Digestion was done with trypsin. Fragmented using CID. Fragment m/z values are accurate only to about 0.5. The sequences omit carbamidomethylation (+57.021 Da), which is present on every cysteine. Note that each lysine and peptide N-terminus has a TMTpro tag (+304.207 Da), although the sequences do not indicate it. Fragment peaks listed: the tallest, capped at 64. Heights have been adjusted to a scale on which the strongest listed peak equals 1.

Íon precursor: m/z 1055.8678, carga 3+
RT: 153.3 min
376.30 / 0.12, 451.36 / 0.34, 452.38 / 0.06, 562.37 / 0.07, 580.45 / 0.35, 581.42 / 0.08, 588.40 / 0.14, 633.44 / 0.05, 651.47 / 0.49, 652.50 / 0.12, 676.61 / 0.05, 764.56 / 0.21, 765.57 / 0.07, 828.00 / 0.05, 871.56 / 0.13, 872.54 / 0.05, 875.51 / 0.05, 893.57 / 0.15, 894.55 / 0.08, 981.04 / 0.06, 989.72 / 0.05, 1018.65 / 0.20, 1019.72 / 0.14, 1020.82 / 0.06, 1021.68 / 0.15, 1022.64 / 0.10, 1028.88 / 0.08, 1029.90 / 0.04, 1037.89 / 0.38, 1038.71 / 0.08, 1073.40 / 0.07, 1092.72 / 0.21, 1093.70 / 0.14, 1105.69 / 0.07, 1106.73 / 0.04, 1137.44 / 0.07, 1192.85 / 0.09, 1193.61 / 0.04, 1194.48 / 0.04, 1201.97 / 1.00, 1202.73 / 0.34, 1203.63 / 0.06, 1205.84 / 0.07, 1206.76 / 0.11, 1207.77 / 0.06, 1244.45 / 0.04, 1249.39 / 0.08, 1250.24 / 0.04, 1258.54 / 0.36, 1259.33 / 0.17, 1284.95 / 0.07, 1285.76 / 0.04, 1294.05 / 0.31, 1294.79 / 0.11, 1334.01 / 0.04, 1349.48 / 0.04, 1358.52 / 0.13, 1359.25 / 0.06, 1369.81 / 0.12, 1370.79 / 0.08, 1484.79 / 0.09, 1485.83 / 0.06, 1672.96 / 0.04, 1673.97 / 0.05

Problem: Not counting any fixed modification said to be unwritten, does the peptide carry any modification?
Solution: Nope.

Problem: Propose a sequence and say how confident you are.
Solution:
  APDPWFSTYDSTCQIAQEIAEK (very strong, 99%)

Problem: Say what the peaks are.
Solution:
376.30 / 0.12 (b(1)+), 451.36 / 0.34 (y(1)+), 452.38 / 0.06 (y(1)+ 13C), 562.37 / 0.07 (y(2)-H2O+), 580.45 / 0.35 (y(2)+), 581.42 / 0.08 (y(2)+ 13C), 588.40 / 0.14 (b(3)+), 633.44 / 0.05 (y(3)-H2O+), 651.47 / 0.49 (y(3)+), 652.50 / 0.12 (y(3)+ 13C), 676.61 / 0.05 (?), 764.56 / 0.21 (y(4)+), 765.57 / 0.07 (y(4)+ 13C), 828.00 / 0.05 (b(12)-H2O++), 871.56 / 0.13 (b(5)+), 872.54 / 0.05 (b(5)+ 13C), 875.51 / 0.05 (y(5)-H2O+), 893.57 / 0.15 (y(5)+), 894.55 / 0.08 (y(5)+ 13C), 981.04 / 0.06 (?), 989.72 / 0.05 (?), 1018.65 / 0.20 (b(6)+), 1019.72 / 0.14 (b(6)+ 13C), 1020.82 / 0.06 (?), 1021.68 / 0.15 (y(6)+), 1022.64 / 0.10 (y(6)+ 13C), 1028.88 / 0.08 (?), 1029.90 / 0.04 (?), 1037.89 / 0.38 (b(15)++), 1038.71 / 0.08 (?), 1073.40 / 0.07 (?), 1092.72 / 0.21 (y(7)+), 1093.70 / 0.14 (y(7)+ 13C), 1105.69 / 0.07 (b(7)+), 1106.73 / 0.04 (b(7)+ 13C), 1137.44 / 0.07 (?), 1192.85 / 0.09 (b(18)-H2O++), 1193.61 / 0.04 (?), 1194.48 / 0.04 (?), 1201.97 / 1.00 (b(18)++), 1202.73 / 0.34 (?), 1203.63 / 0.06 (?), 1205.84 / 0.07 (y(8)+), 1206.76 / 0.11 (b(8)+), 1207.77 / 0.06 (b(8)+ 13C), 1244.45 / 0.04 (?), 1249.39 / 0.08 (b(19)-H2O++), 1250.24 / 0.04 (?), 1258.54 / 0.36 (b(19)++), 1259.33 / 0.17 (?), 1284.95 / 0.07 (?), 1285.76 / 0.04 (?), 1294.05 / 0.31 (b(20)++), 1294.79 / 0.11 (?), 1334.01 / 0.04 (?), 1349.48 / 0.04 (?), 1358.52 / 0.13 (b(21)++), 1359.25 / 0.06 (?), 1369.81 / 0.12 (b(9)+), 1370.79 / 0.08 (b(9)+ 13C), 1484.79 / 0.09 (b(10)+), 1485.83 / 0.06 (b(10)+ 13C), 1672.96 / 0.04 (b(12)+), 1673.97 / 0.05 (b(12)+ 13C)

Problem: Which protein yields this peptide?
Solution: Syntaxin-8 (STX8, Q9UNK0), residues 2 to 23.

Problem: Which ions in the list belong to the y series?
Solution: y1, y2, y3, y4, y5, y6, y7 and y8.

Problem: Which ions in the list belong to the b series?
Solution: b1, b3, b5, b6, b7, b8, b9, b10, b12, b15, b18, b19, b20 and b21.